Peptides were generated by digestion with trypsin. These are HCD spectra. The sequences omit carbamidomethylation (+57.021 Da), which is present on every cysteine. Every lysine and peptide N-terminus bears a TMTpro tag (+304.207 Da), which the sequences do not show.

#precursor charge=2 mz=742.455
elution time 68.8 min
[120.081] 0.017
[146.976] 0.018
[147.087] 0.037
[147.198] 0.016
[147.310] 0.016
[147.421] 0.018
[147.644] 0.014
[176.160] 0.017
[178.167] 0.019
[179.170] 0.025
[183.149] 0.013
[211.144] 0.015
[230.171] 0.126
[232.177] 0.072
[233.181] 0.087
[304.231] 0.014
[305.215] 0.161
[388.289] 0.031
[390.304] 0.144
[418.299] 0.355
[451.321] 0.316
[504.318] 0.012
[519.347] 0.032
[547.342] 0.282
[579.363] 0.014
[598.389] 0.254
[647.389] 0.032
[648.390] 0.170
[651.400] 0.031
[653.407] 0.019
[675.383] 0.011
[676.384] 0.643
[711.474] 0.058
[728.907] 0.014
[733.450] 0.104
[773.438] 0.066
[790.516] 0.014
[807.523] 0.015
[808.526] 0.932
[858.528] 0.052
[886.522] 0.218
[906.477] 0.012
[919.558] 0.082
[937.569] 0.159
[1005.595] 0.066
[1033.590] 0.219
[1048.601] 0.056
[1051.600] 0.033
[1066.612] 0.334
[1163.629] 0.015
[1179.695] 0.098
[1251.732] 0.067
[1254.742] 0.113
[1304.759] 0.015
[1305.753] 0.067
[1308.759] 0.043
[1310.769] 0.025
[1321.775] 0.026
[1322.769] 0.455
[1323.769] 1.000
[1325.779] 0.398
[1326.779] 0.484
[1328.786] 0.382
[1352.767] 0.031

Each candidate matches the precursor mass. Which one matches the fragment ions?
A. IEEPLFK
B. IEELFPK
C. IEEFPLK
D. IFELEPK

Chosen: A (IEEPLFK). Totals of matched b and y ions: 12 for A, 8 for B, 8 for C and 5 for D.

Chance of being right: 99%
Interpreted peaks: 120.081: immonium F; 183.149: internal PL-28; 211.144: internal PL; 305.215: intact tag; 390.304: a1; 418.299: b1; 451.321: y1; 519.347: a2; 547.342: b2; 598.389: y2; 648.390: a3; 676.384: b3; 711.474: y3; 733.450: prec-18^2; 773.438: b4; 790.516: y4-18; 808.526: y4; 858.528: a5; 886.522: b5; 919.558: y5-18; 937.569: y5; 1005.595: a6; 1033.590: b6; 1048.601: y6-18; 1066.612: y6